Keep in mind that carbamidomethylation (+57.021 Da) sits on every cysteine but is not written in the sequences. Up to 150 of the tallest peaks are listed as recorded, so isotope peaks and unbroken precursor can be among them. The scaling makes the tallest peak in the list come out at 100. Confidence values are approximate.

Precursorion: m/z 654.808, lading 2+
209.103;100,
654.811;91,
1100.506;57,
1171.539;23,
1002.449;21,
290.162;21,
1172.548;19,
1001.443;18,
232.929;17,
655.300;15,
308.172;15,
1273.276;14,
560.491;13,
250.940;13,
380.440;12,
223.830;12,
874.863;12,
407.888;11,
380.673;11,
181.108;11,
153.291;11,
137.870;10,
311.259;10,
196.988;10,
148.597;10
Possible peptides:
* HALYCRWM(+15.99)R	probable
Modified residues: oxidation on M8 | Monoisotopic mass: 1307.6016 Da | Source protein: Double-stranded RNA-specific editase 1 (ADARB1, P78563) | Position in protein: 670-678 | Species: Homo sapiens | Neutral mass: 1307.601 Da | Residues whose order the peaks leave open: L3-R9
What each peak is:
- 209.10: b2
- 654.81: precursor++
- 1100.51: y7
- 1171.54: y8
- 1172.55: y8 M+1
- 181.11: a2

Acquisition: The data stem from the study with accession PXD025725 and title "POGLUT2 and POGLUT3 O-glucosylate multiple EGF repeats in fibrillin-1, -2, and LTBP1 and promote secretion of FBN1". The sample comes from Homo sapiens. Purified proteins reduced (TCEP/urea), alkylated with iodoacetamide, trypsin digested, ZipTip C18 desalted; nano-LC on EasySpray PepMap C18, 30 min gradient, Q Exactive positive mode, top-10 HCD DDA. Sample details: strain: HEK293T; material: recombinant protein purified from conditioned medium; genotype: POGLUT2 and POGLUT3 double knockout; protein: FBN1 N-terminal fragment. Protease used: trypsin. MS/MS on Q Exactive, fragmentation by HCD.